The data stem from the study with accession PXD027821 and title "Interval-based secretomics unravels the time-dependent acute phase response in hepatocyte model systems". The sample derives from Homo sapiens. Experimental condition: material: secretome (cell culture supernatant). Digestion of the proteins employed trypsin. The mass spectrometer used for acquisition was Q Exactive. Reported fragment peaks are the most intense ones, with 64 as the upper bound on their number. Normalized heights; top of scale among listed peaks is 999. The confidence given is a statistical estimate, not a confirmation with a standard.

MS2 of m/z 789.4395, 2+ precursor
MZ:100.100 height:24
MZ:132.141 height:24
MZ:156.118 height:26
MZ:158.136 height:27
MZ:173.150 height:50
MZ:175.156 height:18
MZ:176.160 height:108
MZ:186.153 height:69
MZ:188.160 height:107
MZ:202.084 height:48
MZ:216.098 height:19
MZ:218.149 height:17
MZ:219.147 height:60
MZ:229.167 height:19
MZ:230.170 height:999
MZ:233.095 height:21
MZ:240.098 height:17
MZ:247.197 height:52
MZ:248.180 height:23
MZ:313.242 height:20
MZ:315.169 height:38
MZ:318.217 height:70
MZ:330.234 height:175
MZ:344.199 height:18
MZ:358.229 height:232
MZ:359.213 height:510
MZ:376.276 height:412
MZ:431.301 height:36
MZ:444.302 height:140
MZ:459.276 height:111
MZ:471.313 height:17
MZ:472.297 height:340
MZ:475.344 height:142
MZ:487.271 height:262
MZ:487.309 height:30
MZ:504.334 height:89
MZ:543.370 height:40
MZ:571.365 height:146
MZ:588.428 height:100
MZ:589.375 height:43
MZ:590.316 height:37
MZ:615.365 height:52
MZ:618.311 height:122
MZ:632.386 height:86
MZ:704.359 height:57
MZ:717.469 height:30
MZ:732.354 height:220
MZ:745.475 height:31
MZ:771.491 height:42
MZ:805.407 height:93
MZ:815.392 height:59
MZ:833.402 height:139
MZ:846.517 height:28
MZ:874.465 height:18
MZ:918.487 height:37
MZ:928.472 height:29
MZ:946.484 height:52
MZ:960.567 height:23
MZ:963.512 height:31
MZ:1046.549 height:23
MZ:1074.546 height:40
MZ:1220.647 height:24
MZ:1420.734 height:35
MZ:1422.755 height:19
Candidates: {"[TMT6plex]-QEMNTLQQK[TMT6plex]": "99%"}
Modified residues: a TMT 6/10/11-plex tag on the N-terminus and a TMT 6/10/11-plex tag on K9
Formula: C61[13C]8H118N16[15N]2O21S
Calculated monoisotopic mass: 1576.8649 Da
Mass error: -0.3 ppm
Explained intensity: 57%
Bonds covered: 8 of 8
Residues whose order the peaks leave open: none
Peak annotations: 230.170 [cleaved tag], 376.276 [y1], 487.271 [b2], 358.229 [b1], 732.354 [b4], 330.234 [a1], 833.402 [b5], 618.311 [b3], 459.276 [a2], 805.407 [a5], 504.334 [y2], 632.386 [y3], 815.392 [b5-H2O], 704.359 [a4], 946.484 [b6], 615.365 [y3-NH3], 1074.546 [b7], 918.487 [a6], 590.316 [a3], 745.475 [y4], 487.309 [y2-NH3], 928.472 [b6-H2O], 846.517 [y5], 1220.647 [y8], 1046.549 [a7], 960.567 [y6]